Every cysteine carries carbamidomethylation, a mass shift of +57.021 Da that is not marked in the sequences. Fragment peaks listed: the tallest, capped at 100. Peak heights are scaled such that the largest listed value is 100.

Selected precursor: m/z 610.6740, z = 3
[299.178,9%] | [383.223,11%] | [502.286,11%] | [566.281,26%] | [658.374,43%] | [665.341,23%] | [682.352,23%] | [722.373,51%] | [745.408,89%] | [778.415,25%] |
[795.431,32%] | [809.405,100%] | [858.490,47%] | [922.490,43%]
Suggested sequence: NLANPTALLLSGVMM[Oxidation]LR
Confidence: toss-up
Close rivals: NLANPTALLLSGVM[Oxidation]MLR (toss-up)
Precursor neutral mass: 1829.000 Da
Explained peaks (top candidate):
| m/z | ion |
|---|---|
| 502.286 | y4-64 |
| 566.281 | y4 |
| 658.374 | y6-64 |
| 665.341 | y5 |
| 682.352 | b7 |
| 722.373 | y6 |
| 745.408 | y7-64 |
| 778.415 | b8-17 |
| 795.431 | b8 |
| 809.405 | y7 |
| 858.490 | y16(2+) |
| 922.490 | y8 |

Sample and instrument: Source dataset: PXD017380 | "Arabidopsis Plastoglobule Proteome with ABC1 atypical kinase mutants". The sample was obtained from Arabidopsis thaliana. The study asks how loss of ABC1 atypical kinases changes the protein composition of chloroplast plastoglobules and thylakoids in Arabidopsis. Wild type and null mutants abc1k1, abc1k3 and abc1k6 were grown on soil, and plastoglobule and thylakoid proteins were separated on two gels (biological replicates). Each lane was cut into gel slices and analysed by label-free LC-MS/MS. Sample conditions: strain: Col-0; time: 2.5 weeks growth; medium: soil, 16 hour photoperiod. The proteins were cleaved with trypsin. Analysis was carried out on Q Exactive.